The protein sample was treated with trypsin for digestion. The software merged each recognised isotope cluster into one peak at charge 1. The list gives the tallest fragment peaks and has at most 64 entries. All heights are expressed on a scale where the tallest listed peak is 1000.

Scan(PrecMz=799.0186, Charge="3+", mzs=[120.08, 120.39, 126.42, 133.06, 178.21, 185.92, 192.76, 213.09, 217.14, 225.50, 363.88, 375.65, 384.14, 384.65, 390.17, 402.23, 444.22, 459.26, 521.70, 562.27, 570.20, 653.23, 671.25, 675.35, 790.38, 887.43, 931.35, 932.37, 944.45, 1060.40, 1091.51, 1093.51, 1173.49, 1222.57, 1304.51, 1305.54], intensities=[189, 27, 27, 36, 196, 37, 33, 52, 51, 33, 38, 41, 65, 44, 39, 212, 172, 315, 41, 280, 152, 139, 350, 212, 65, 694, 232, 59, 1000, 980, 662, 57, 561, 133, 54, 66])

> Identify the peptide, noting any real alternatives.
DMHGETPYEIMFGPDICGPGTK
ID confidence: 0.99
Other candidates: none

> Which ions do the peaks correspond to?
120.08	imm(F)
213.09	int PD
375.65	b7-H2O 2+
384.14	b3
384.65	b7 2+
390.17	int PYE
402.23	y4
444.22	y9 2+
459.26	y5
521.70	b9-H2O 2+
562.27	y6
570.20	b5
653.23	b6-H2O
671.25	b6
675.35	y7
790.38	y8
887.43	y9
931.35	b8
944.45	y10
1060.40	b9
1091.51	y11
1173.49	b10
1222.57	y12
1304.51	b11